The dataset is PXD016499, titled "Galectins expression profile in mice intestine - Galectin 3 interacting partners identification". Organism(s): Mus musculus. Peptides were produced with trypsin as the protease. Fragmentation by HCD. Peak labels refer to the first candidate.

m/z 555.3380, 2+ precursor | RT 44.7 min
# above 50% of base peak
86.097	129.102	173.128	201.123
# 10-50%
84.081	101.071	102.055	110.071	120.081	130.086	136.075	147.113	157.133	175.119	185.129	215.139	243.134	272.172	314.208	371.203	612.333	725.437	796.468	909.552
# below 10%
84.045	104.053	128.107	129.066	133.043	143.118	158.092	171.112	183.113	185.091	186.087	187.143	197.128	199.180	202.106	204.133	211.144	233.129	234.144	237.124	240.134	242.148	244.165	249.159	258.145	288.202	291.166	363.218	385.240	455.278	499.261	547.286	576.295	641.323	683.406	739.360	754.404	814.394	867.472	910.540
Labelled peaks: 173.128 a2 | 86.097 imm L/I | 129.102 y1-H2O | 201.123 b2 | 110.071 imm H | 147.113 y1 | 84.081 imm K-NH3 | 909.552 y8 | 185.129 internal-LA | 130.086 y1-NH3 | 796.468 y7 | 101.071 imm Q | 725.437 y6 | 157.133 internal-LA-CO | 371.203 y3 | 314.208 b3 | 84.045 imm Q-NH3 | 499.261 y4 | 455.278 y8²⁺ | 385.240 b4 | 183.113 b2-H2O | 234.144 y2 | 363.218 y6²⁺ | 242.148 internal-IQ
Likeliest peptide: TVLALIQHSK (prob. 99%)
Modifications: none; Precursor mass error: +0.9 ppm; Share of listed intensity explained: 62%; From protein: 2'-5'-oligoadenylate synthase 3 (Oas3, Q8VI93); Residues whose order the peaks leave open: T1-V2